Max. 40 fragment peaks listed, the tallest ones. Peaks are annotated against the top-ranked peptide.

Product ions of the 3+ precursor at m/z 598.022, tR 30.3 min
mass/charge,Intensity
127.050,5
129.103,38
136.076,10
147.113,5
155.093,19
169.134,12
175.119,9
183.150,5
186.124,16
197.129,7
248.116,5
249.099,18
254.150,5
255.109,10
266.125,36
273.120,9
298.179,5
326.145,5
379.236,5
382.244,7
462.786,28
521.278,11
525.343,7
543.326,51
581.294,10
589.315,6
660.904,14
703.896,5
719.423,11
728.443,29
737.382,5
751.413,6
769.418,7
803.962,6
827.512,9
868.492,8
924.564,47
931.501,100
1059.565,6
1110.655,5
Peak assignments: y1 175.119, int PVG 254.150, b2-H2O 255.109, b2 273.120, int PIS 298.179, b3-H2O 326.145, int PVGK 382.244, y9++ 462.786, y5 543.326, y13++ 660.904, y7 728.443, b7-H2O 751.413, b7 769.418, y8 827.512, b8 868.492, y9 924.564, y11 1110.655
Candidate: [+57.0215]-NTAKPISVPVGKPTLGR
How sure: leaning, 65%
Observed mass: 1791.044 Da

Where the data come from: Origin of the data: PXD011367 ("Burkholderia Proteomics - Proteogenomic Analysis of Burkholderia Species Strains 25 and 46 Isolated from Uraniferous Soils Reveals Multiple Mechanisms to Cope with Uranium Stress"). Organism of origin: Burkholderia sp. H5.7(2011). Proteolysis: trypsin. Acquisition was done on Q Exactive.